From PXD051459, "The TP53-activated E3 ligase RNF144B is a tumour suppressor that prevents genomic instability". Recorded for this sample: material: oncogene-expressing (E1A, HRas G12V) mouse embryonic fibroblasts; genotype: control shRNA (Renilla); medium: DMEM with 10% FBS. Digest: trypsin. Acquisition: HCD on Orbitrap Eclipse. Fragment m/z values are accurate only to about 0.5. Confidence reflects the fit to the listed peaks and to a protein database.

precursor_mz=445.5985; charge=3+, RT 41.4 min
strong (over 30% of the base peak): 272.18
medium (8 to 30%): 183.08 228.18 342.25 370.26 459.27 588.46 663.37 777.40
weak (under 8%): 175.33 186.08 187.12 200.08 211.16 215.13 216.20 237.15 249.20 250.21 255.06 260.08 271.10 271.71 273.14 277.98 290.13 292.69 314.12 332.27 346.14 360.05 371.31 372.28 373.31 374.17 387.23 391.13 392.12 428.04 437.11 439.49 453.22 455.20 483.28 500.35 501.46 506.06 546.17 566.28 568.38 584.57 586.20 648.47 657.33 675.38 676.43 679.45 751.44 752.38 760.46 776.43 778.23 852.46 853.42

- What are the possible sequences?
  {"RNVITYSQIIK": "99%"}

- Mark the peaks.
  373.31  y3
588.46  y5
751.44  y6
852.46  y7
271.10  b2
370.26  b3
292.69  b5^2+
342.25  a3
371.31  b3 M+1
752.38  y6 M+1
853.42  y7 M+1

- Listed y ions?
  y3, y5, y6 and y7.

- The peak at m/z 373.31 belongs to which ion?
  You are looking at y3 at m/z 373.31, which corresponds to the last 3 residues (IIK), charge 1+.

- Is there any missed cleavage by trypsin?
  Yes: after R1 (1 in all).